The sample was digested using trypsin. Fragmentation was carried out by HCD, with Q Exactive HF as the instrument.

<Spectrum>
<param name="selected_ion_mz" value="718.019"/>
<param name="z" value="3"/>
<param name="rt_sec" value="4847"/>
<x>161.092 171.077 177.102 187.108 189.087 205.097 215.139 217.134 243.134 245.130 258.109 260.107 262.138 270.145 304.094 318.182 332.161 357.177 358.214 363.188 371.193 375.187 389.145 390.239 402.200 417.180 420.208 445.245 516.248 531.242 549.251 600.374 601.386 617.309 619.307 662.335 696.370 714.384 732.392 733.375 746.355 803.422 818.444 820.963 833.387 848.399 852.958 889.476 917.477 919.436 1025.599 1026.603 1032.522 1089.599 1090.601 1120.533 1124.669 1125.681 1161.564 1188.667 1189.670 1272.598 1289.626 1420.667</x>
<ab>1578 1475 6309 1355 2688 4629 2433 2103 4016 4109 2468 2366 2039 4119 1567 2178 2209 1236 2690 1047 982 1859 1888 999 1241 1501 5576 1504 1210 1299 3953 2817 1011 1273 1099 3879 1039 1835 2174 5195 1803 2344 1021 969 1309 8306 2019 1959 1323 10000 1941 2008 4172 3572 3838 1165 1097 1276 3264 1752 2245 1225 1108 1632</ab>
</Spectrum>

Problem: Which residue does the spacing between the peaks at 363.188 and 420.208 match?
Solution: Gap 57.020: glycine (G), residue mass 57.021.

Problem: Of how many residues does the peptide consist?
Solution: A total of 20 residues.

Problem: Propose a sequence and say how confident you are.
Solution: STVSPFIMQELADALEGTDK - high, 99%

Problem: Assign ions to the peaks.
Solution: 919.436 -> y9 | 848.399 -> y8 | 420.208 -> y4 | 733.375 -> y7 | 1032.522 -> y10 | 270.145 -> b3-H2O | 245.130 -> PF internal | 243.134 -> EL internal | 549.251 -> y5 | 662.335 -> y6 | 1161.564 -> y11 | 358.214 -> PFI internal | 189.087 -> b2 | 258.109 -> QE internal | 215.139 -> EL-CO internal | 260.107 -> MQ internal | 332.161 -> SPF internal | 732.392 -> b7 | 217.134 -> PF-CO internal | 262.138 -> y2 | 375.187 -> b4 | 714.384 -> b7-H2O | 746.355 -> PFIMQE internal | 1420.667 -> y13 | 161.092 -> a2 | 445.245 -> SPFI internal | 171.077 -> b2-H2O | 187.108 -> VS internal | 531.242 -> y5-H2O | 617.309 -> PFIMQ internal | 402.200 -> y4-H2O | 357.177 -> b4-H2O | 1272.598 -> y12-NH3 | 1120.533 -> b10 | 1289.626 -> y12 | 619.307 -> b6 | 363.188 -> y3 | 371.193 -> QEL internal

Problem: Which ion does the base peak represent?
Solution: m/z 919.436: y9, the last 9 residues (ADALEGTDK), charge 1+.

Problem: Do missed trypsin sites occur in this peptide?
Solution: No site was missed.